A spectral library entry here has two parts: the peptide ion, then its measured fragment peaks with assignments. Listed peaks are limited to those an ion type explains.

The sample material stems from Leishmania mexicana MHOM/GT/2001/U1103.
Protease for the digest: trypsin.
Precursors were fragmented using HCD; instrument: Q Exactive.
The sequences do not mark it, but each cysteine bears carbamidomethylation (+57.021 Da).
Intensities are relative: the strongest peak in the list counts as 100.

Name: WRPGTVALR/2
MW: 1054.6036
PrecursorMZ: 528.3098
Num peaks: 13
183.113 5 int TV-H2O
201.123 23 int TV
256.128 4 int PGT
271.176 10 y2-NH3
326.161 51 b2-NH3
343.186 30 b2
357.219 3 y7²⁺
598.304 3 b5
616.379 11 y6
696.405 5 y7-NH3
697.380 9 b6
713.430 100 y7
768.415 18 b7
Estimated confidence: 0.99

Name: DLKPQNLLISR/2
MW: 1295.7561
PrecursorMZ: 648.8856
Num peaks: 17
201.123 13 a2
226.119 6 int PQ
242.187 1 int LK
262.151 3 y2
340.161 7 int PQN
341.218 1 int NLL
375.235 3 y3
453.246 6 int PQNL
488.321 3 y4
566.328 4 int PQNLL
601.402 3 y5
715.449 9 y6
826.479 3 y7-NH3
843.500 8 y7
922.545 1 b8
923.542 6 y8-NH3
940.556 100 y8
Estimated confidence: 0.99

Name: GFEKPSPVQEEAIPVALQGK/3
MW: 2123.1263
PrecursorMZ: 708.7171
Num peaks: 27
197.129 18 int PV
201.087 4 int EA
204.134 16 y2
205.097 7 b2
241.081 14 int EE-H2O
242.149 5 int LQ
258.108 7 int QE
259.092 5 int EE
268.165 41 int PVA
284.159 4 int SPV
313.186 5 int KPS
314.183 8 y3-H2O
315.165 16 y3-NH3
325.188 6 int PVQ
330.129 5 int EEA
332.192 22 y3
381.249 14 int AIPV
442.226 5 int EKPS
445.276 17 y4
516.316 42 y5
615.378 8 y6
646.319 16 b6
712.434 100 y7
824.429 6 b8-H2O
842.436 22 b8
1299.619 5 b12
1300.618 5 b12 iso1
Estimated confidence: 0.99

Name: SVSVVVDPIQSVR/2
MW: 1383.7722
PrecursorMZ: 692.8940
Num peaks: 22
187.108 26 b2
199.144 1 int VV
256.129 26 b3-H2O
268.166 3 int VSV-H2O
274.138 9 b3
286.176 5 int VSV
312.157 1 int VDP
339.203 4 int PIQ
345.212 2 a4
355.197 14 b4-H2O
361.216 1 y3
373.207 3 b4
472.257 1 y4-NH3
489.276 2 y4
682.389 3 y6-NH3
699.414 100 y6
797.421 2 y7-NH3
814.441 19 y7
913.510 23 y8
1012.583 19 y9
1111.645 6 y10
1198.687 9 y11
Estimated confidence: 0.99